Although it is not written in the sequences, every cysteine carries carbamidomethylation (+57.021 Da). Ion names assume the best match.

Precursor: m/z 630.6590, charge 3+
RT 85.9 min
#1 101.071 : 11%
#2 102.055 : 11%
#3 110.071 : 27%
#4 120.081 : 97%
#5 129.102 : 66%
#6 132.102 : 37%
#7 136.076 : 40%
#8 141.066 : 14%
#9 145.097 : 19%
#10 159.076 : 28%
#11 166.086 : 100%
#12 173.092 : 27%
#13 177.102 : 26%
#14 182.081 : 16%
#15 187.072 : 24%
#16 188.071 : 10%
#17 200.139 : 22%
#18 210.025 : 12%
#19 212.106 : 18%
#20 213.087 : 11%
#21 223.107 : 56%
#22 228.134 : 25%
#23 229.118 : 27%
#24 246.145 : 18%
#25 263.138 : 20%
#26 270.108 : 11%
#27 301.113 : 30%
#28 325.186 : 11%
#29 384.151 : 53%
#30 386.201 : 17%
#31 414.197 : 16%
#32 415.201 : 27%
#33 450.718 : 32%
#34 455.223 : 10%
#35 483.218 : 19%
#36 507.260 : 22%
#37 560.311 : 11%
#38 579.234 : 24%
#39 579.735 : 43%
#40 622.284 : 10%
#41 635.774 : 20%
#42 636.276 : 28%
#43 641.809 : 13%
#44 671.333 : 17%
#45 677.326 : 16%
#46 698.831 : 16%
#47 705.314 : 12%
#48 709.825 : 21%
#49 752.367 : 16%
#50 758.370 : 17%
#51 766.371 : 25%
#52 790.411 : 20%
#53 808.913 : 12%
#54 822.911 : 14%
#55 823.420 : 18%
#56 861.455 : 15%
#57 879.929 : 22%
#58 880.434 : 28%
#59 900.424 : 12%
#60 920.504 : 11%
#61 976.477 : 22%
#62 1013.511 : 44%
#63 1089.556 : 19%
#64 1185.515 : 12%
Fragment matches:
y1 +L 132.10
y2 +N 246.15
y7 920.50
b2 +GE 187.07
b3 +N 301.11
b4 +I 414.20
b6 +KE 671.33
b7 +S 758.37
b12(2+) 709.83
b13(2+) +I 766.37
b14(2+) +I 822.91
b15(2+) +N 879.93
y2-18 228.13
y2-17 229.12
b5-17(2+) 263.14
a2 159.08
a4 386.20
imm. E 102.06
imm. Y 136.08
b14(2+) isotope 823.42
b15(2+) isotope 880.43
Peptide: GENIKESPDYERIINL
Est. probability: 99%
Runners-up: none close
PTMs: none
Chemical formula: C82H132N22O29
Precursor mass error: +1.1 ppm
Bond coverage: 10 of 15
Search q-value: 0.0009
From protein: Aldehyde dehydrogenase family 3 member A2 (ALDH3A2, P51648)
Species: Homo sapiens

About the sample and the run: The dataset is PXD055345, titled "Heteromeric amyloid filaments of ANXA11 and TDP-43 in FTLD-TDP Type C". Sample from Homo sapiens. Sample conditions: material: prefrontal cortex, sarkosyl-insoluble filament extract; clinical group: FTLD-TDP type C; extract: sarkosyl-insoluble, chymotrypsin digest; fraction: 2. Enzymatic digestion was performed using chymotrypsin. MS/MS on Q Exactive Plus, fragmentation by HCD.